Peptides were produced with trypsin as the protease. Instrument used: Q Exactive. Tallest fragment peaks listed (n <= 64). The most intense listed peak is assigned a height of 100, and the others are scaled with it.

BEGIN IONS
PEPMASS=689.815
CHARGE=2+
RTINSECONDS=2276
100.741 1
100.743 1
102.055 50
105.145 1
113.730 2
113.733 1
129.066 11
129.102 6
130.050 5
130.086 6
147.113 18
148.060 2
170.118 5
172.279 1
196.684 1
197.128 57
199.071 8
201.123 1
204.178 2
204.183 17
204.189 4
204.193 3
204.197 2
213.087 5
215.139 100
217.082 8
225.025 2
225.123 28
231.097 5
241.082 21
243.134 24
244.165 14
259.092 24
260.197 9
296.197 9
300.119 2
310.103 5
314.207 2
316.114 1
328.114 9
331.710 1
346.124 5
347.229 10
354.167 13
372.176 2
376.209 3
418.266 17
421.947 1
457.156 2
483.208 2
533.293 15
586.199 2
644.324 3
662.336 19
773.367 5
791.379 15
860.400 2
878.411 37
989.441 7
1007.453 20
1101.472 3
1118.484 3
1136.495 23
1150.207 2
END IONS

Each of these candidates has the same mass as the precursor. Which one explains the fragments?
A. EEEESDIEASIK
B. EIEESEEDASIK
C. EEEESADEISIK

The answer is B. Count the b and y ions that match: 5 for A, 12 for B and 4 for C.

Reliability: 0.99
Fragment matches: 102.055 [a1] | 129.102 [y1-H2O] | 130.086 [y1-NH3] | 147.113 [y1] | 199.071 [internal ES-H2O] | 201.123 [internal SI] | 215.139 [a2] | 217.082 [internal ES] | 225.123 [b2-H2O] | 231.097 [internal EE-CO] | 241.082 [internal EE-H2O] | 243.134 [b2] | 259.092 [internal EE] | 260.197 [y2] | 316.114 [internal EDA] | 328.114 [internal EES-H2O] | 346.124 [internal EES] | 347.229 [y3] | 354.167 [b3-H2O] | 372.176 [b3] | 418.266 [y4] | 483.208 [b4-H2O] | 533.293 [y5] | 644.324 [y6-H2O] | 662.336 [y6] | 773.367 [y7-H2O] | 791.379 [y7] | 860.400 [y8-H2O] | 878.411 [y8] | 989.441 [y9-H2O] | 1007.453 [y9] | 1118.484 [y10-H2O] | 1136.495 [y10]